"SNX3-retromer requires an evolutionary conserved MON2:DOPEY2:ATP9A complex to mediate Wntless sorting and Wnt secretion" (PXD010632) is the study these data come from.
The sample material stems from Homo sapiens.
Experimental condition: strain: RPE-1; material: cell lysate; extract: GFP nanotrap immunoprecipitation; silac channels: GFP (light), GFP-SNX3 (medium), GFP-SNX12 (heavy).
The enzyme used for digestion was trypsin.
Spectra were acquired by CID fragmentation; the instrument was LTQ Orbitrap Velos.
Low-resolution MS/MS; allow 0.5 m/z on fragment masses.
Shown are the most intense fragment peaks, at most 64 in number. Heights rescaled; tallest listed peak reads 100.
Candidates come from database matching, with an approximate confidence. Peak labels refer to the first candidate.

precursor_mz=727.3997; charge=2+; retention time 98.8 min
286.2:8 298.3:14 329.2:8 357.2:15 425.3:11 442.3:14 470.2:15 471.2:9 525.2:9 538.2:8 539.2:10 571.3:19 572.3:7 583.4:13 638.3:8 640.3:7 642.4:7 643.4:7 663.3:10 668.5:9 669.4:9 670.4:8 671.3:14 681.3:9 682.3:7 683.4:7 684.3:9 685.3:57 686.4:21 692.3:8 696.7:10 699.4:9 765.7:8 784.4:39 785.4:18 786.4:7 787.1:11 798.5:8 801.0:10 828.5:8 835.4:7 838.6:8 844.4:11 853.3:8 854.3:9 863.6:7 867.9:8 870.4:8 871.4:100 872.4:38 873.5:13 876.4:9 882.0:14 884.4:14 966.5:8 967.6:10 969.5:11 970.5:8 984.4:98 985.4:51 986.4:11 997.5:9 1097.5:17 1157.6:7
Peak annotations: {"298.3": "y2", "571.3": "y5", "685.3": "y6", "784.4": "y7", "871.4": "y8", "984.4": "y9", "1097.5": "y10", "286.2": "b3", "357.2": "b4", "470.2": "b5", "583.4": "b6", "966.5": "y9-H2O", "329.2": "a4", "442.3": "a5", "572.3": "y5+i", "686.4": "y6+i", "785.4": "y7+i", "872.4": "y8+i", "985.4": "y9+i"}
Peptide: LGDAILSVNGTDLR[Label:13C(6)15N(4)] (0.99)
Molecular formula: C55[13C]6H106N14[15N]4O22
Share of listed intensity explained: 58%
Cleavages seen: 8 of 13
Species: Homo sapiens